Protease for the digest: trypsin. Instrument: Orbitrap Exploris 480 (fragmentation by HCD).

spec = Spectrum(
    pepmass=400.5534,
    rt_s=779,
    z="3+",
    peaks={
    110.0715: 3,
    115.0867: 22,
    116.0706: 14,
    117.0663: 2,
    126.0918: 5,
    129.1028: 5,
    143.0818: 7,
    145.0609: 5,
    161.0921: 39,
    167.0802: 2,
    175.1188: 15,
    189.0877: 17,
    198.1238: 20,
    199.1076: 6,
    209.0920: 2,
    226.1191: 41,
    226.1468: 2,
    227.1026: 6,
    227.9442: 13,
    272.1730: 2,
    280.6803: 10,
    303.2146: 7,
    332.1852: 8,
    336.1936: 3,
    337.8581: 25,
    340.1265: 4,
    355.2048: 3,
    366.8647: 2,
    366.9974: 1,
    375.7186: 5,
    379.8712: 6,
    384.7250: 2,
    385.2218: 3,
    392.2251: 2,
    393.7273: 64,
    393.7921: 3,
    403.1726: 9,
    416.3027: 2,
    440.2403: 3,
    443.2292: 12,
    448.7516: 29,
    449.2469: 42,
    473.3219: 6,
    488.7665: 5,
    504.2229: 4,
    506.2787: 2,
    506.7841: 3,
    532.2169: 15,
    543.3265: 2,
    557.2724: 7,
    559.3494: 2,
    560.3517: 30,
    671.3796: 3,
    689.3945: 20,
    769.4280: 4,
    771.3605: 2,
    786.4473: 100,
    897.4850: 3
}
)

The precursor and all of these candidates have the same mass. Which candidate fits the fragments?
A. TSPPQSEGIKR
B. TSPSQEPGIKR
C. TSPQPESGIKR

C - TSPQPESGIKR.

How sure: 99%
Ion assignments:
- 117.0663: internal SG-28
- 145.0609: internal SG
- 161.0921: a2
- 175.1188: y1
- 189.0877: b2
- 198.1238: internal PQ-28
- 199.1076: internal PE-28
- 209.0920: internal PE-18
- 226.1191: internal PQ
- 227.1026: internal PE
- 280.6803: y5^2
- 303.2146: y2
- 336.1936: y6-18^2
- 337.8581: y9^3
- 384.7250: y7-18^2
- 393.7273: y7^2
- 416.3027: y3
- 448.7516: y8-18^2
- 449.2469: y8-17^2
- 473.3219: y4
- 506.2787: y9^2
- 543.3265: y5-17
- 560.3517: y5
- 671.3796: y6-18
- 689.3945: y6
- 769.4280: y7-17
- 786.4473: y7
- 897.4850: y8-17